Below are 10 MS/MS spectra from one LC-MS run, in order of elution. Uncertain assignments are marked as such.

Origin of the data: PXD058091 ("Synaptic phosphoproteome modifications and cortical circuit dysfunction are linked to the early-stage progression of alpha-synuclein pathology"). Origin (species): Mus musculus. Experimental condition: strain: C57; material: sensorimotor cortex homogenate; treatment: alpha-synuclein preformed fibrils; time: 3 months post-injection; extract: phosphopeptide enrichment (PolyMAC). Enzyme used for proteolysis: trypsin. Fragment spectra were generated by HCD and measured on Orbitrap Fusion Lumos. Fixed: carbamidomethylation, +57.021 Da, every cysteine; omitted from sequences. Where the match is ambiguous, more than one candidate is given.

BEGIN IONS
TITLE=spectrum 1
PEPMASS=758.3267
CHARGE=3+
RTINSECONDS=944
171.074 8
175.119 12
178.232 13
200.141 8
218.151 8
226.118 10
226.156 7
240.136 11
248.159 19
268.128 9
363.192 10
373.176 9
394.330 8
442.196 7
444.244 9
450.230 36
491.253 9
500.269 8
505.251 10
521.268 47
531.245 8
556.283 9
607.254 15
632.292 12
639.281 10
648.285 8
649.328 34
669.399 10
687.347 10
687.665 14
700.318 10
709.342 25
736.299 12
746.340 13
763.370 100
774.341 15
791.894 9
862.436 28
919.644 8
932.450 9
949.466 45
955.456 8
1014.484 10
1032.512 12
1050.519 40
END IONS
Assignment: KEDS(ph)KTS(ph)TSVTSVNQASTSR (less likely) / KEDS(ph)KT(ph)STSVTSVNQASTSR (less likely) / KEDS(ph)KTSTS(ph)VTSVNQASTSR (less likely) / KEDS(ph)KTST(ph)SVTSVNQASTSR (less likely)
Measured neutral mass: 2271.958 Da
Ion assignments for the first candidate: 175.119 y1, 240.136 b2-H2O, 373.176 b3, 442.196 b4-H3PO4, 450.230 y4, 521.268 y5, 632.292 y6-NH3, 649.328 y6, 746.340 y7-NH3, 763.370 y7, 862.436 y8, 932.450 y9-NH3, 949.466 y9, 1032.512 y10-H2O, 1050.519 y10

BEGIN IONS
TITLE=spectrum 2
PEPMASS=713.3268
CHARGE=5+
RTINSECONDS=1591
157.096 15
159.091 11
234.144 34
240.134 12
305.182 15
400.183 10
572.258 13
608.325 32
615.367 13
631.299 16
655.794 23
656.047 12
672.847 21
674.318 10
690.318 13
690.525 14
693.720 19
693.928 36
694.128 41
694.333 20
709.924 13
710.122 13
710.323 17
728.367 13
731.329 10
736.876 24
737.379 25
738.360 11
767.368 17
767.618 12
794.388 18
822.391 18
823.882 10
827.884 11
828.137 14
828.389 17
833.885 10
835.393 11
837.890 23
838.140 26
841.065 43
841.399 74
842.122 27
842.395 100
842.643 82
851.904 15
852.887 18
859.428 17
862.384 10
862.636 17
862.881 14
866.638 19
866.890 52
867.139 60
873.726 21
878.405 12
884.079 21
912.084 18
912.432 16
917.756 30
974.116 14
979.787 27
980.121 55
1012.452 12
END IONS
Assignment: VGNEKWT(ph)EGGGHSREGVDDQESLRPSNQQASK (about even) / VGNEKWTEGGGHS(ph)REGVDDQESLRPSNQQASK (about even)
From protein: Secretogranin-1 (Chgb, P16014); Residues: 117-148; Measured neutral mass: 3561.598 Da
Ion assignments for the first candidate: 157.096 b2, 159.091 Imm-W, 234.144 y2, 305.182 y3, 400.183 b4, 608.325 y11 2+, 672.847 y12 2+, 709.924 prec-NH3 5+, 710.122 prec-NH3 5+ M+1, 710.323 prec-NH3 5+ M+2, 728.367 y13-NH3 2+, 736.876 y13 2+, 737.379 y13 2+ M+1, 794.388 y14 2+, 842.395 y8-NH3, 851.904 y15 2+, 859.428 y8, 1012.452 y27 3+

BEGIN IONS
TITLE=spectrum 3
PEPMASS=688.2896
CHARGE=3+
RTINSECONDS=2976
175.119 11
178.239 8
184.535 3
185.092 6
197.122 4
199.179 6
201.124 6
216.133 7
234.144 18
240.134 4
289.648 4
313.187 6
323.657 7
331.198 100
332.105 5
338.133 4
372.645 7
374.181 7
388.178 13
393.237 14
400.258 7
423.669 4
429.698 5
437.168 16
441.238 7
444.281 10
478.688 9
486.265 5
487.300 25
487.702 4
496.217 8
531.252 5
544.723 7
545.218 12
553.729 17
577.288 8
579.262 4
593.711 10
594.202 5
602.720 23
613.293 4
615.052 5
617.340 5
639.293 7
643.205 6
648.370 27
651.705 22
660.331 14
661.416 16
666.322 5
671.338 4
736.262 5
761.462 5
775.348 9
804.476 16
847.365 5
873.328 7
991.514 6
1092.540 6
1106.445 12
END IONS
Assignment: RVHS(ph)DS(ph)ETDDIGFIPSK (almost certain)
Modified residues: phosphorylation on S4 and phosphorylation on S6; Chemical formula: C81H129N23O36P2; Matched intensity: 50%; From protein: Disks large homolog 4 (Dlg4, Q62108); Residues: 475-491; Measured neutral mass: 2061.847 Da
Ion assignments: 185.092 PS internal, 197.122 b3 2+, 216.133 y2-H2O, 234.144 y2, 313.187 y3-H2O, 331.198 y3, 338.133 b5 2+, 372.645 b6-H3PO4 2+, 393.237 b3, 437.168 b7-H3PO4 2+, 444.281 y4, 577.288 b5-H3PO4, 594.202 b9 2+, 602.720 b10-H3PO4 2+, 643.205 b10-NH3 2+, 648.370 y6, 651.705 b10 2+, 761.462 y7, 873.328 b7-H3PO4, 991.514 y9, 1092.540 y10

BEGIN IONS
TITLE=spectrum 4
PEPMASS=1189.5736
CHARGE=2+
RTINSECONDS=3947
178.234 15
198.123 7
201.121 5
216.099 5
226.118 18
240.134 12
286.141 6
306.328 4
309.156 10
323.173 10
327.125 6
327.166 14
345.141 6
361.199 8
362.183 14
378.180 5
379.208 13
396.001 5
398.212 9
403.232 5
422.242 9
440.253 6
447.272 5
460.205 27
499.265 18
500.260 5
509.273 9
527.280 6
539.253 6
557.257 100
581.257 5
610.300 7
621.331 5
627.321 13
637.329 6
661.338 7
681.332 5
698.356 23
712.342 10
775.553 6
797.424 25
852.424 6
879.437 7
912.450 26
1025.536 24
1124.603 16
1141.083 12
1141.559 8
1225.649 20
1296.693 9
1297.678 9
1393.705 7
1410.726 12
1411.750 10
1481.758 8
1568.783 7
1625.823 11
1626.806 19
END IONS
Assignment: SLGS(ph)LSQGSANATVLDVAQTGGHK (more likely than not) / SLGSLS(ph)QGSANATVLDVAQTGGHK (less likely) / S(ph)LGSLSQGSANATVLDVAQTGGHK (less likely)
From protein: Rap guanine nucleotide exchange factor 2 (Rapgef2, Q8CHG7); Residues: 930-953; Measured neutral mass: 2377.133 Da
Ion assignments for the first candidate: 201.121 b2, 216.099 SQ internal, 240.134 b3-H2O, 286.141 DVA internal, 327.166 b4-H3PO4, 398.212 y4, 440.253 b5-H3PO4, 499.265 y5, 527.280 b6-H3PO4, 610.300 y6-NH3, 627.321 y6, 681.332 y7-NH3, 698.356 y7, 797.424 y8, 912.450 y9, 1025.536 y10, 1124.603 y11, 1225.649 y12, 1296.693 y13, 1393.705 y14-NH3, 1410.726 y14, 1481.758 y15, 1568.783 y16, 1625.823 y17

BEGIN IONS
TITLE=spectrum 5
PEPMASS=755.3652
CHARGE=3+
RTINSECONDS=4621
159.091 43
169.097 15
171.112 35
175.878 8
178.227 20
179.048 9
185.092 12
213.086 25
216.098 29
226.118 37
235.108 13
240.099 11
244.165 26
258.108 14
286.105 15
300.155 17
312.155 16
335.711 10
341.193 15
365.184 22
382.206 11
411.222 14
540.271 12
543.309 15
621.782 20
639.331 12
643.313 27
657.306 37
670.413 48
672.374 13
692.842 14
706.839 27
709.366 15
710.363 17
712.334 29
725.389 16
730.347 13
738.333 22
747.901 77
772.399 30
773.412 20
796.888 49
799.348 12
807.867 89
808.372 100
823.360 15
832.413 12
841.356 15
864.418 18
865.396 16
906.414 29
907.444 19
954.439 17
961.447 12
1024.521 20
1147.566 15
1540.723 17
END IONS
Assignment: VAEQTFIKDDYLETLSS(ph)PK (more likely than not) / VAEQTFIKDDYLETLS(ph)SPK (less likely)
From protein: SH3-containing GRB2-like protein 3-interacting protein 1 (Sgip1, Q8VD37); Residues: 382-400; Measured neutral mass: 2263.074 Da
Ion assignments for the first candidate: 171.112 b2, 244.165 y2, 300.155 b3, 712.334 y6, 738.333 y12 2+, 772.399 b7-NH3, 823.360 y7-H2O, 841.356 y7, 954.439 y8, 1147.566 b10
Another precursor seems to contribute: GPAVGIDLGTTYSCVGVFQHGK (3+, m/z 755.04): 226.118 b3, 341.193 y3, 382.206 b5, 1540.723 y14

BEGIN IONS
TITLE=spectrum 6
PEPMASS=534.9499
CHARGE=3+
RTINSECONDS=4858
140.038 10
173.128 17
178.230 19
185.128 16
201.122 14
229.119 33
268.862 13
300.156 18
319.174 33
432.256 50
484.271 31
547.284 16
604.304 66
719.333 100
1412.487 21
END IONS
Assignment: LAVEALSSLDGDLSGR (highly likely)
Modified residues: none; Chemical formula: C67H115N19O26; Matched intensity: 79%; From protein: Creatine kinase B-type (Ckb, Q04447); Residues: 157-172; Measured neutral mass: 1601.828 Da
Ion assignments: 173.128 LS-CO internal, 185.128 b2, 201.122 LS internal, 229.119 VE internal, 300.156 AVE internal, 319.174 y3, 432.256 y4, 547.284 y5, 604.304 y6, 719.333 y7

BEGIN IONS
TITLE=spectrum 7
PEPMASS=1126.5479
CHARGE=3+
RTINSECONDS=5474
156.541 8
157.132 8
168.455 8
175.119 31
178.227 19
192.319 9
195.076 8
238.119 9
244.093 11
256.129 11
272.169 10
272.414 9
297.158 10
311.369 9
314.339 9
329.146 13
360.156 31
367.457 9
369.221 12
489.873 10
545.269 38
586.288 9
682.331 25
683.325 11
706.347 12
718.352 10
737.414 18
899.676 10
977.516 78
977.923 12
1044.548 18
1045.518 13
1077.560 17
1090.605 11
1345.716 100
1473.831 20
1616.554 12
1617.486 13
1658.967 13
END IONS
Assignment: AAADPFDTS(ph)SGS(ph)VQLIAIKPSALPVVHPASDR (less likely) / AAADPFDTS(ph)S(ph)GSVQLIAIKPSALPVVHPASDR (less likely) / AAADPFDTSS(ph)GS(ph)VQLIAIKPSALPVVHPASDR (less likely) / AAADPFDT(ph)SSGS(ph)VQLIAIKPSALPVVHPASDR (less likely)
Measured neutral mass: 3376.622 Da
Ion assignments for the first candidate: 175.119 y1, 238.119 PSA-H2O internal, 256.129 PSA internal, 329.146 b4, 360.156 y3-NH3, 545.269 y5, 682.331 y6, 737.414 y14 2+, 977.516 y9, 1090.605 y10, 1345.716 y13, 1473.831 y14

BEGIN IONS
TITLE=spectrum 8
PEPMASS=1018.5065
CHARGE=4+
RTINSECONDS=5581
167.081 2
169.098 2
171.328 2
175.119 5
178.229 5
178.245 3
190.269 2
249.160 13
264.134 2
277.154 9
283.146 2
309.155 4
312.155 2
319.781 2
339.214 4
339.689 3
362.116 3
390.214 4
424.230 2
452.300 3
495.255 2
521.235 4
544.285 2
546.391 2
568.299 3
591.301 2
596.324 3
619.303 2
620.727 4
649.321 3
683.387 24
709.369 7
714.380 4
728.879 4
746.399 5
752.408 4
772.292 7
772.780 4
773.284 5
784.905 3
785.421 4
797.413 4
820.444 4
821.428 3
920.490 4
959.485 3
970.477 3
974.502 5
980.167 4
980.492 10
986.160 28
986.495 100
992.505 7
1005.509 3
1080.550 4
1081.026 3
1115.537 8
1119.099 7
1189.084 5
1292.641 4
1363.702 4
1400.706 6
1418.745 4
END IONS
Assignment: LYFAQTLHIGSSHLAPPNPDKQFLIS(ph)PPAS(ph)PPVGWK (highly likely)
Modified residues: phosphorylation on S26 and phosphorylation on S30; Chemical formula: C185H278N46O54P2; Matched intensity: 32%; From protein: Calcipressin-1 (Rcan1, Q9JHG6); Residues: 136-171; Measured neutral mass: 4069.997 Da
Ion assignments: 249.160 a2, 277.154 b2, 309.155 PPN internal, 390.214 y3, 424.230 b3, 495.255 b4, 521.235 PPNPD internal, 649.321 y12-H3PO4 2+, 683.387 y6, 752.408 y7-H3PO4, 784.905 b14 2+, 820.444 b15 2+, 920.490 y9-H3PO4, 974.502 b8, 986.160 b26 3+, 1080.550 b20 2+, 1115.537 y10

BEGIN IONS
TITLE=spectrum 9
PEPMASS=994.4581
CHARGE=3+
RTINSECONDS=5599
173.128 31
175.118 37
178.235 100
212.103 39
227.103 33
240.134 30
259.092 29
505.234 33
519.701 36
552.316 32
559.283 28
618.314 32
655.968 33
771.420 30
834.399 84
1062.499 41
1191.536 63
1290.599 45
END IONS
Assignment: QT(ph)LINIPALNDSDSEVEDISEIESNR (about even) / QTLINIPALNDS(ph)DSEVEDISEIESNR (less likely) / QTLINIPALNDSDS(ph)EVEDISEIESNR (less likely)
From protein: Tight junction protein 2 (Tjp2, Q9Z0U1); Residues: 367-392; Measured neutral mass: 2980.352 Da
Ion assignments for the first candidate: 175.118 y1, 212.103 b2-H3PO4, 505.234 y4, 552.316 b5-H3PO4, 618.314 y5, 834.399 y7, 1062.499 y9, 1191.536 y10, 1290.599 y11

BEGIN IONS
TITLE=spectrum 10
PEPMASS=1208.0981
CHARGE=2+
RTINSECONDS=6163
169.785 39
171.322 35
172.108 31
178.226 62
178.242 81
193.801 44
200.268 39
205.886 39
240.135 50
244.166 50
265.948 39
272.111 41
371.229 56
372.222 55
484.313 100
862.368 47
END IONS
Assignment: IEKLPSISDLDS(ph)IFGPVLS(ph)PK (less likely) / IEKLPS(ph)ISDLDSIFGPVLS(ph)PK (less likely) / IEKLPSIS(ph)DLDSIFGPVLS(ph)PK (less likely)
Measured neutral mass: 2414.182 Da
Ion assignments for the first candidate: 244.166 y2, 371.229 b3, 484.313 b4